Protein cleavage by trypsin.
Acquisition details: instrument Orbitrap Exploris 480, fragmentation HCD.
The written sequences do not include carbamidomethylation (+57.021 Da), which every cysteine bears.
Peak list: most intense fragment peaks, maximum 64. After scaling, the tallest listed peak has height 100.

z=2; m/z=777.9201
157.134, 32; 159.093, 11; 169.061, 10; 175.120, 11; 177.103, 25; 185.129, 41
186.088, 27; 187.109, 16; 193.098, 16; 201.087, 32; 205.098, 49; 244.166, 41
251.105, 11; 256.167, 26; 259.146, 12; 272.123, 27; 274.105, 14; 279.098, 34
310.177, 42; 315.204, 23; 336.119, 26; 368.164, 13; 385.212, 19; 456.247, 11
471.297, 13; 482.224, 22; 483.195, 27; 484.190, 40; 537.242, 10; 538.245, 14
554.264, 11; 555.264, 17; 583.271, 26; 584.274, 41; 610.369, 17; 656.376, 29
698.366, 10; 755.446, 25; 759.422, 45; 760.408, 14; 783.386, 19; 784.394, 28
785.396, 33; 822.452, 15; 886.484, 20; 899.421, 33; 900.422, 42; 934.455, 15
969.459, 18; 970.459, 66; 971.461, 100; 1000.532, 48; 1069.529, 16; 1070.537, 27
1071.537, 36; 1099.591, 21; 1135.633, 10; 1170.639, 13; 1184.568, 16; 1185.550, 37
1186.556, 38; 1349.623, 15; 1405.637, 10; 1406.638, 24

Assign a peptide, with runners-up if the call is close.
ALAEAVNMVANGVAPK (99%)

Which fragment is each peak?
y(2)+	244.166
y(3)+	315.204
y(5)+	471.297
y(7)+	656.376
y(8)+	755.446
y(9)+	886.484
y(10)+	1000.532
y(11)+	1099.591
y(12)+	1170.639
b(2)+	185.129
b(3)+	256.167
b(4)+	385.212
b(5)+	456.247
b(8)-NH3+	783.386
a(2)+	157.134
internal-AEA	272.123

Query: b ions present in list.
b2, b3, b4 and b5.